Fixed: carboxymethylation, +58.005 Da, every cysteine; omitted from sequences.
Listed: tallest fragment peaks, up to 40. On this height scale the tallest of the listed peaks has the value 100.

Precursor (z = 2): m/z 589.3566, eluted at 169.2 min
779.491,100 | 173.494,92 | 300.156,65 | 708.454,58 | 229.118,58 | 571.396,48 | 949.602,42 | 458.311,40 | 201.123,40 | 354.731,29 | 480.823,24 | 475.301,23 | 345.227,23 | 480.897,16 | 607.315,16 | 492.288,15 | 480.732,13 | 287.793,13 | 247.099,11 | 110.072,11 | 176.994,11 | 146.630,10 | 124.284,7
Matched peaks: y3 +GIR = 345.227 | y4 +L = 458.311 | y5 +I = 571.396 | y6 +H = 708.454 | y6++ = 354.731 | y7 +A = 779.491 | y9 +AV = 949.602 | y9++ = 475.301 | b2 +VE = 229.118 | b3 +A = 300.156 | b6 +VAH = 607.315 | a2 = 201.123 | immonium H = 110.072
Best hit: VEAVAHILGIR
Chance of being right: 0.99
Modified residues: none
Error: +0.6 ppm
Cleavages seen: 7 of 10
Source protein: Fatty acid synthase (FASN, P49327)
Protein positions: 2128-2138
Residues the ladder does not order: V1-E2, G9-R11

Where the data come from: Sample organism: Homo sapiens. Recorded for this sample: material: immortalized podocytes, streptavidin pulldown. The protease here was trypsin. Mass spectrometer used: Orbitrap Fusion.